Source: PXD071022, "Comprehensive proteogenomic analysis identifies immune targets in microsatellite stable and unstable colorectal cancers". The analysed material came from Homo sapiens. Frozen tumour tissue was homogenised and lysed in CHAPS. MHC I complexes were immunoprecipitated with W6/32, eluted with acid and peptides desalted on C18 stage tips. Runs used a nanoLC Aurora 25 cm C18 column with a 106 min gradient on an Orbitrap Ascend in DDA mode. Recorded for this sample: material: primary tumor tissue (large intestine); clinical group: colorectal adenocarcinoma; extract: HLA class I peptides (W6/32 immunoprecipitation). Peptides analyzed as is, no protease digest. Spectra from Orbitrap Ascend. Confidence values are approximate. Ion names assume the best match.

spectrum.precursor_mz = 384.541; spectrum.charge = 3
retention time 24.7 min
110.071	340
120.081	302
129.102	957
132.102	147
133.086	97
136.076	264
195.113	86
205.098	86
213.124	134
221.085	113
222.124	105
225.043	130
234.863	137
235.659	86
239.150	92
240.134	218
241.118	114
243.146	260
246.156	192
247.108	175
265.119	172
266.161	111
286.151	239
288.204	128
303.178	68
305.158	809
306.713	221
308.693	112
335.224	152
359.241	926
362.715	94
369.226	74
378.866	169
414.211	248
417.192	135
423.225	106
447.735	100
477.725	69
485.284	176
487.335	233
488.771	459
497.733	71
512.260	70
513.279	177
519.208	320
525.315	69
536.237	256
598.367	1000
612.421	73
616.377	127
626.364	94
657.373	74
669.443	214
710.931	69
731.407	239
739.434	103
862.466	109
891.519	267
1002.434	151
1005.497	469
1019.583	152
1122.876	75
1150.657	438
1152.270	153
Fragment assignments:
ion	m/z
y1	132.102
immonium Y	136.076
y4-NH3²⁺	235.659
b2-H2O	240.134
b2-NH3	241.118
y2	288.204
y5²⁺	308.693
y3	359.241
precursor-NH3³⁺	378.866
y7²⁺	447.735
internal EKAR	485.284
y4	487.335
y8²⁺	512.260
b4-NH3	519.208
b4	536.237
y5-H2O	598.367
y5	616.377
y6	731.407
y8-H2O	1005.497
ID: KEYDEKARL (high, 99%)
Chemical formula: C50H82N14O17; Calculated mass: 1150.5982 Da; Protein's organism: Homo sapiens
Probable second peptide in the scan: REQVLHKQL (3+), giving b2 286.151, b3 414.211, b4 513.279, y4 525.315, b5 626.364, b7 891.519, b8 1019.583